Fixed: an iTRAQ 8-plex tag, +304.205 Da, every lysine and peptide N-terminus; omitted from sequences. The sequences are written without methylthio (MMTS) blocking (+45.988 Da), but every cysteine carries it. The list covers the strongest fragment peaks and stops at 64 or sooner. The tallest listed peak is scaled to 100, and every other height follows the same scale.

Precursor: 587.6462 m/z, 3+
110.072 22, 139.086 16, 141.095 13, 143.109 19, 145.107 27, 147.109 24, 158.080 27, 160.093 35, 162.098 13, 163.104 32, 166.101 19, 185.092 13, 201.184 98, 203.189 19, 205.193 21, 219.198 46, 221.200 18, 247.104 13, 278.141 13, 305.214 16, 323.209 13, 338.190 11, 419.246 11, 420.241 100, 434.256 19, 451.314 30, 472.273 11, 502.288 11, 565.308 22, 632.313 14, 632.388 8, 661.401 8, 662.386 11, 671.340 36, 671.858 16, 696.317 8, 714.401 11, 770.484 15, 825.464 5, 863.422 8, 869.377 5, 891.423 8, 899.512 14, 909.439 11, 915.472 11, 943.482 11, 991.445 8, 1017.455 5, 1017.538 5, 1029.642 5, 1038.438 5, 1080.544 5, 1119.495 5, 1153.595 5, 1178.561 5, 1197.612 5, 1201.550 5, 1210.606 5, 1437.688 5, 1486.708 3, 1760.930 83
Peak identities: 420.241 = b1 | 451.314 = y1 | 565.308 = y6^2+ | 632.313 = b3 | 671.340 = y8^2+ | 770.484 = y3 | 899.512 = y4 | 991.445 = b6
Leading candidate: DPDTEEYRK
Probability correct: 98%
Runners-up: -
Monoisotopic mass: 1759.9202 Da
Share of listed intensity explained: 22%
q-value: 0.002
From protein: Nucleoprotein TPR (TPR, P12270)
Protein's organism: Homo sapiens
Neutral mass: 1759.917 Da
Residues the ladder does not order: P2-D3, T4-E5, Y7-R8

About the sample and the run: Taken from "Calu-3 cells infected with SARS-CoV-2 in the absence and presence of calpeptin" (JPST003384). Sample: Homo sapiens. Conditions of this sample: strain: Calu-3; material: cells. The protease used was trypsin. Instrument | TripleTOF 5600.